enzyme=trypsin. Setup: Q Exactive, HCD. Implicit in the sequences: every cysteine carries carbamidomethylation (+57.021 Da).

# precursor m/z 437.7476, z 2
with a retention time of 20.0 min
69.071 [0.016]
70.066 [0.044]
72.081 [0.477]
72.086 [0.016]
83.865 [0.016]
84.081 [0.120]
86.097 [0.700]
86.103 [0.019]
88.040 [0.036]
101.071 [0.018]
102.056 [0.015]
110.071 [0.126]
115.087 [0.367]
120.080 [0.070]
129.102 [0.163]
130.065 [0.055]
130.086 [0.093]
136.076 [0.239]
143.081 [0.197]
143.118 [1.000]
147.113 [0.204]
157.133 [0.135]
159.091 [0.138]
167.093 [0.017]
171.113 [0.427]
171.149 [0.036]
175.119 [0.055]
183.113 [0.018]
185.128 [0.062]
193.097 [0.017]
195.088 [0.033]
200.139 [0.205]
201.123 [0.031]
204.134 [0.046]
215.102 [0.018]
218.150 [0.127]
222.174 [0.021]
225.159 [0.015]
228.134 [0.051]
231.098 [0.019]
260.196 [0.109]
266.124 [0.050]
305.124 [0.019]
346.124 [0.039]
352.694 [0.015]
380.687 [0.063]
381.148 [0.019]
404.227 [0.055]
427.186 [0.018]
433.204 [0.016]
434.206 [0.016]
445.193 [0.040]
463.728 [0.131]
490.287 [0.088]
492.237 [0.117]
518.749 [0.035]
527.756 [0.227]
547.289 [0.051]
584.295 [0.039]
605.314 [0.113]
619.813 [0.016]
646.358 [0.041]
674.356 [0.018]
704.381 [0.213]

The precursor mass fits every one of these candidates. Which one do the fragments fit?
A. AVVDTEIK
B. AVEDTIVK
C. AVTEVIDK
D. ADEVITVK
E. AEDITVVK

Option A, AVVDTEIK. The number of matched b and y ions is 7 for A, 4 for B, 4 for C, 1 for D and 1 for E.

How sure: near certain, 98%
What each peak is:
72.081: Imm-V
84.081: Imm-K-NH3
86.097: Imm-L/I
88.040: Imm-D
102.056: Imm-E
129.102: y1-H2O
130.086: y1-NH3
143.118: a2
147.113: y1
171.113: b2
215.102: internal-VD
231.098: internal-TE
260.196: y2
346.124: internal-DTE
352.694: y6++
445.193: internal-VDTE
490.287: y4
605.314: y5
704.381: y6